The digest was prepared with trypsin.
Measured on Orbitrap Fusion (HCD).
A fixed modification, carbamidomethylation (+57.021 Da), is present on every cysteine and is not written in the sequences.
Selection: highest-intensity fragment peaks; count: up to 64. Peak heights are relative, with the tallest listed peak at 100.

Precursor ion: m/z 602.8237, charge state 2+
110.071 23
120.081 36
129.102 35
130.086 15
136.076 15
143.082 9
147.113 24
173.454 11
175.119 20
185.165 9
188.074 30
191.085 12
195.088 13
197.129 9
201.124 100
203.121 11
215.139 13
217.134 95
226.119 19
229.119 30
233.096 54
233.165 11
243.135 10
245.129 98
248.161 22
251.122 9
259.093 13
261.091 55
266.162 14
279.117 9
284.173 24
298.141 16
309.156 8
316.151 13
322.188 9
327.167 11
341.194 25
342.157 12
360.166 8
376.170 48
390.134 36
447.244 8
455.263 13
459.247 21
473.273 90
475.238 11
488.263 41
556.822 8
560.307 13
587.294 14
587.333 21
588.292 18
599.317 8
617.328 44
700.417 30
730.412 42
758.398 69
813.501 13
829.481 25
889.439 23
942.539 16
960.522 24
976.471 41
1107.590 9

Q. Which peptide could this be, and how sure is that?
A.
- PFMVLGSPGATK - very strong, 99%

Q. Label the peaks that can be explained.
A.
245.129: b(2)
217.134: a(2)
473.273: y(5)
376.170: b(3)
617.328: y(7)
730.412: y(8)
120.081: imm(F)
129.102: y(1)-H2O
829.481: y(9)
960.522: y(10)
147.113: y(1)
248.161: y(2)
226.119: int PGA
130.086: y(1)-NH3
560.307: y(6)
455.263: y(5)-H2O
475.238: b(4)
327.167: int PGAT
1107.590: y(11)
447.244: a(4)
599.317: y(7)-H2O